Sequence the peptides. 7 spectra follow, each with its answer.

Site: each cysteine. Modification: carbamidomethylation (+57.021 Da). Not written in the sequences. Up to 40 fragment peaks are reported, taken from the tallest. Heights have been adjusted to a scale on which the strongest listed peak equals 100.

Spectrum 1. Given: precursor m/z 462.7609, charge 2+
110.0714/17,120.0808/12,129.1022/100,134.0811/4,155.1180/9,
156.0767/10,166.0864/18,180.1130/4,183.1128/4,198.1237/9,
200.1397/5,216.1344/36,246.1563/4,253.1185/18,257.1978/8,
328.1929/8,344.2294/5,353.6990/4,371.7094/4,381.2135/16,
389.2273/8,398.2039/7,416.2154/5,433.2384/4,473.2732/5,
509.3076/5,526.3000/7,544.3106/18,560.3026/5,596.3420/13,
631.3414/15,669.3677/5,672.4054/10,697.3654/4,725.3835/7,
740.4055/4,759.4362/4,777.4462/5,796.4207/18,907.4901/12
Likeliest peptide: KAESKKSF
Probability: 99%
PTMs: none
Calculated mass: 923.5076 Da
Bond coverage: 7 of 7
Order not fixed by the main ion series: none
Interpreted peaks:
166.09: y1
253.12: y2
381.21: y3
509.31: y4
596.34: y5
725.38: y6
796.42: y7
200.14: b2
416.22: b4
544.31: b5
672.41: b6
759.44: b7
183.11: b2-NH3
398.20: b4-H2O
526.30: b5-H2O
328.19: b6-NH3^2
371.71: b7-NH3^2
198.12: internal SK-H2O
216.13: internal SK
257.20: internal KK
344.23: internal SKK
473.27: internal ESKK
120.08: imm F

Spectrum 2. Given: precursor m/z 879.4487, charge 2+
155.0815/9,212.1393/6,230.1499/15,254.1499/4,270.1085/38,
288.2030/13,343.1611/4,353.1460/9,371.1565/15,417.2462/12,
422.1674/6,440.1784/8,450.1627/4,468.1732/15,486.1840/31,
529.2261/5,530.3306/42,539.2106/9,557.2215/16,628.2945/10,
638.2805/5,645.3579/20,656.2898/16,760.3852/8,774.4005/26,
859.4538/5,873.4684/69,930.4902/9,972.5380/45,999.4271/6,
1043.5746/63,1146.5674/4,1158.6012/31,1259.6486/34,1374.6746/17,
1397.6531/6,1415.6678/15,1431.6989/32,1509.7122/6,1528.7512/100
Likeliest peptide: TKPGDTDAVVEDIERL
Probability: 99%
PTMs: none
Calculated mass: 1756.8843 Da
Bond coverage: 13 of 15
Order not fixed by the main ion series: T1-K2, R15-L16
Interpreted peaks:
288.20: y2
417.25: y3
530.33: y4
645.36: y5
774.40: y6
873.47: y7
972.54: y8
1043.57: y9
1158.60: y10
1259.65: y11
1374.67: y12
1431.70: y13
1528.75: y14
230.15: b2
212.14: b2-H2O
155.08: internal PG
270.11: internal PGD
371.16: internal PGDT
486.18: internal PGDTD
557.22: internal PGDTDA

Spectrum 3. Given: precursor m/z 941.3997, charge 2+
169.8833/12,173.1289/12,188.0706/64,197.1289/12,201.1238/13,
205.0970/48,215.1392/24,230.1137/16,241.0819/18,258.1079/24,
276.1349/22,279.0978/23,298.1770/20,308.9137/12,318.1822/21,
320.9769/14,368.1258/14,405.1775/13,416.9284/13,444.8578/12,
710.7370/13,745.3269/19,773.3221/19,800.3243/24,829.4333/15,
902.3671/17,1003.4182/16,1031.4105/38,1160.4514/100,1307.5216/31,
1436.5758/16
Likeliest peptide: YDTQQHEEEFQEIW
Probability: 99%
PTMs: none
Calculated mass: 1880.7853 Da
Bond coverage: 8 of 13
Order not fixed by the main ion series: Y1-D2, T3-H6, Q11-E12
Interpreted peaks:
205.10: y1
318.18: y2
279.10: b2
773.32: b6
902.37: b7
1031.41: b8
1160.45: b9
1307.52: b10
745.33: a6
1003.42: a8
230.11: internal TQ
258.11: internal QE
276.13: internal FQ
405.18: internal EFQ

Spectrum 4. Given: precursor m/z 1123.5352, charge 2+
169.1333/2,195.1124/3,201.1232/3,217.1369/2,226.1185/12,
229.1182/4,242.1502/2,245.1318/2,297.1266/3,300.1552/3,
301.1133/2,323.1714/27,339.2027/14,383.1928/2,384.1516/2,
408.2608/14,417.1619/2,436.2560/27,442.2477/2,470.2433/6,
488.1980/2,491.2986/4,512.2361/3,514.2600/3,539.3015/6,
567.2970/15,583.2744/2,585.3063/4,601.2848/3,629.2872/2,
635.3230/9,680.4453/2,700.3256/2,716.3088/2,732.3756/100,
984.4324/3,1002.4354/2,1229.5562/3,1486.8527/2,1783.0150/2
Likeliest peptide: DIATEADGQTNIEGVPPQLMF
Probability: 90%
PTMs: none
Calculated mass: 2245.0573 Da
Bond coverage: 9 of 20
Order not fixed by the main ion series: D1-I2, T4-A6, G8-T10, N11-I12, E13-V15, P17-L19, M20-F21
Interpreted peaks:
297.13: y2
635.32: y5
732.38: y6
229.12: b2
300.16: b3
601.28: b6
716.31: b7
1002.44: b10
1229.56: b12
383.19: b4-H2O
512.24: b5-H2O
583.27: b6-H2O
984.43: b10-H2O
201.12: a2
195.11: internal PP
217.14: internal LM-CO
226.12: internal PQ
242.15: internal QL
245.13: internal LM
301.11: internal DGQ
323.17: internal PPQ
339.20: internal PQL
417.16: internal TEAD
436.26: internal PPQL
470.24: internal PQLM
567.30: internal PPQLM

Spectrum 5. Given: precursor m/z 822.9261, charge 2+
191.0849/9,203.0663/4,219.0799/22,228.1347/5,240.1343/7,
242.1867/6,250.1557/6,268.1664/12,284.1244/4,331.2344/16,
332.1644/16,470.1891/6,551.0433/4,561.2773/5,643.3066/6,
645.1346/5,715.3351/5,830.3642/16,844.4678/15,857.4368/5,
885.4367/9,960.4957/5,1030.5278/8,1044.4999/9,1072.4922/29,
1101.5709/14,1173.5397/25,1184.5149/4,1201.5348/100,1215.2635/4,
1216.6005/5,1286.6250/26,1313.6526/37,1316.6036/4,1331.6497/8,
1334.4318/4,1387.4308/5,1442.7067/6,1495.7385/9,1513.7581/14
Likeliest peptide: GGSDLERDLEEIKAL
Probability: 99%
PTMs: none
Calculated mass: 1643.8366 Da
Bond coverage: 7 of 14
Order not fixed by the main ion series: G1-R7, L9-E10
Interpreted peaks:
331.23: y3
715.34: b7
830.36: b8
1072.49: b10
1201.53: b11
1442.71: b13
1513.76: b14
1184.51: b11-NH3
1495.74: b14-H2O
1044.50: a10
1173.54: a11

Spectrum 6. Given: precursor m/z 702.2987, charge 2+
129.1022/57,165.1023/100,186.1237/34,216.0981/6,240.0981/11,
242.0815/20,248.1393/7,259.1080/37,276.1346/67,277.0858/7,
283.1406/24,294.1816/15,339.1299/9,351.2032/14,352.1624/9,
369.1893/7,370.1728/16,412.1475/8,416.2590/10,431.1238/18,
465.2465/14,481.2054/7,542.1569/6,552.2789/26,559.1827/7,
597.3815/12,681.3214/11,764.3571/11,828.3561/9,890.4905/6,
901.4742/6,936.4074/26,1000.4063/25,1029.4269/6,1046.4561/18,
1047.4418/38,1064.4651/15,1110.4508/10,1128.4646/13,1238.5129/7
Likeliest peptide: FQQGDM[Oxidation]ESNGKF
Probability: 99%
PTMs: oxidation on M6
Calculated mass: 1402.5823 Da
Bond coverage: 9 of 11
Order not fixed by the main ion series: F1-Q2, G4-D5
Interpreted peaks:
294.18: y2
351.20: y3
465.25: y4
552.28: y5
681.32: y6
828.36: y7
1000.41: y9
1128.46: y10
276.13: b2
1238.51: b11
764.36: y7-CH4SO
936.41: y9-CH4SO
1064.47: y10-CH4SO
1110.45: y10-H2O
259.11: b2-NH3
248.14: a2

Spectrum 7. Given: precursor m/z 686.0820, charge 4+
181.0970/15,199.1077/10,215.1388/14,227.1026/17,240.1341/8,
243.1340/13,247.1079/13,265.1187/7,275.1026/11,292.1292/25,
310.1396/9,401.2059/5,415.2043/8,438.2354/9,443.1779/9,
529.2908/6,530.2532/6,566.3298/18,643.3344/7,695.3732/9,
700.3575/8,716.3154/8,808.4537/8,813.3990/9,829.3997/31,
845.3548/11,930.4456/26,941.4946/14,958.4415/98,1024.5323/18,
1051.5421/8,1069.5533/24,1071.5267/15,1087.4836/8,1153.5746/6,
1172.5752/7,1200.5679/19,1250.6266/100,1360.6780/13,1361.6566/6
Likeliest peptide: ICRVNGEEIEYQPESEIEKKQY
Probability: 99%
PTMs: only the fixed ones
Calculated mass: 2740.3014 Da
Bond coverage: 15 of 21
Order not fixed by the main ion series: I1-V4, Y11-Q12, S15-E16, Q21-Y22
Interpreted peaks:
310.14: y2
438.24: y3
566.33: y4
695.37: y5
808.45: y6
1024.53: y8
1153.57: y9
1250.63: y10
529.29: b4
643.33: b5
700.36: b6
829.40: b7
415.20: b7^2
958.44: b8
1071.53: b9
1200.57: b10
292.13: y2-H2O
1360.68: y11-H2O
1361.66: y11-NH3
930.45: a8
1172.58: a10
199.11: internal PE-CO
215.14: internal EI-CO
227.10: internal PE
243.13: internal EI
443.18: internal PESE
530.25: internal CRVN

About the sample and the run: The sample is from Caenorhabditis elegans. The protease used was chymotrypsin.